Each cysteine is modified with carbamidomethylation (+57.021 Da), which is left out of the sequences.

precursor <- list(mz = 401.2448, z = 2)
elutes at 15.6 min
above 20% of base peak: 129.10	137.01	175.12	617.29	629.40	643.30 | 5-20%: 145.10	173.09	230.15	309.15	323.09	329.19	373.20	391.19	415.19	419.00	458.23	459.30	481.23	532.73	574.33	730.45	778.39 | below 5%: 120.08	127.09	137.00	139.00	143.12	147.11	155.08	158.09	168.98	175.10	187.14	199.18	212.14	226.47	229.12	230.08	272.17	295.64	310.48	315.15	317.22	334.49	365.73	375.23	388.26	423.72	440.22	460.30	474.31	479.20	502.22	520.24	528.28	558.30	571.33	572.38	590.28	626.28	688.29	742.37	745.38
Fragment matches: y1+ 147.11, y3+ 317.22, y4+ 388.26, y5+ 459.30, y5++ 230.15, y6+ 572.38, y7+ 629.40, y8+ 730.45, y8++ 365.73, b2+ 173.09, y1-H2O+ 129.10, b2-H2O+ 155.08, a2+ 145.10
What it could be: {"ATGIAAGIK": "99%"}
Modified residues: none | Elemental formula: C35H64N10O11 | Precursor error: -0.7 ppm | Intensity explained: 28% | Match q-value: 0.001 | Measured neutral mass: 800.475 Da | Residues whose order the peaks leave open: G7-I8

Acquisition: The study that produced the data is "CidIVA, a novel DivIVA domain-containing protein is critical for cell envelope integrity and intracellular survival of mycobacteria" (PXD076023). Experimental condition: organism: Mycobacterium smegmatis; material: cell lysate immunoprecipitate; treatment: anti-FLAG pull-down; time: 12 h growth. Cleaved with trypsin. Precursors were fragmented using HCD; instrument: orbitrap.